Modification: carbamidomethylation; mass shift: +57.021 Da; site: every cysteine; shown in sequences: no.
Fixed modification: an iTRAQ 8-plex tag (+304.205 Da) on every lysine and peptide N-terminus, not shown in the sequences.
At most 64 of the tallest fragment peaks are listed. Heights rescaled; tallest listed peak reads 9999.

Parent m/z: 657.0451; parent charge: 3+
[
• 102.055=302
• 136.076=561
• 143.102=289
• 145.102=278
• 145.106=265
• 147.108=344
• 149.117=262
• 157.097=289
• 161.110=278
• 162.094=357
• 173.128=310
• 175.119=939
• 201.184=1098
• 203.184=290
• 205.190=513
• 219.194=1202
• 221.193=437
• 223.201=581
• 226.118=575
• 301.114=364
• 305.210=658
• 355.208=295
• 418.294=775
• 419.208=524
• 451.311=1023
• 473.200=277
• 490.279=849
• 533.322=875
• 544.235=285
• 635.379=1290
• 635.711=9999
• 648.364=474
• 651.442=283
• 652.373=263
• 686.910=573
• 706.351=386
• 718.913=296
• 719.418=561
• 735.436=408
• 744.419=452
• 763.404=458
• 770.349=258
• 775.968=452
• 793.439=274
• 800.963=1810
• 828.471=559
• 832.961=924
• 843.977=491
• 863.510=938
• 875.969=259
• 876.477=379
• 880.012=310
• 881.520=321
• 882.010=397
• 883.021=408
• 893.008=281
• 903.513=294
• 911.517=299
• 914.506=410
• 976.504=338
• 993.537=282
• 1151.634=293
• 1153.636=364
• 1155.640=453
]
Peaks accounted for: [(102.06, "immonium E"), (175.12, "y1"), (305.21, "tag ion"), (355.21, "y3-CH4SO"), (418.29, "b1"), (419.21, "y3"), (533.32, "b2"), (635.71, "precursor-CH4SO+++"), (686.91, "y9-CH4SO++"), (718.91, "y9++"), (719.42, "b7++"), (763.40, "b4"), (775.97, "b8++")]
Sequence: IDTELEKLPM[Oxidation]R (confidence 0.90)
Modified residues: oxidation on M10
Chemical formula: C72[13C]14H149N21[15N]2O26S
Calculated monoisotopic mass: 1968.1175 Da
Mass error: -2.1 ppm
Explained intensity: 40%
Protein's organism: Phaeodactylum tricornutum
Stretches of unproven order: T3-E4, L5-K7, P9-M10

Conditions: Sample species: Phaeodactylum tricornutum. The digest was prepared with trypsin. What were the spectra measured on? LTQ Orbitrap Velos.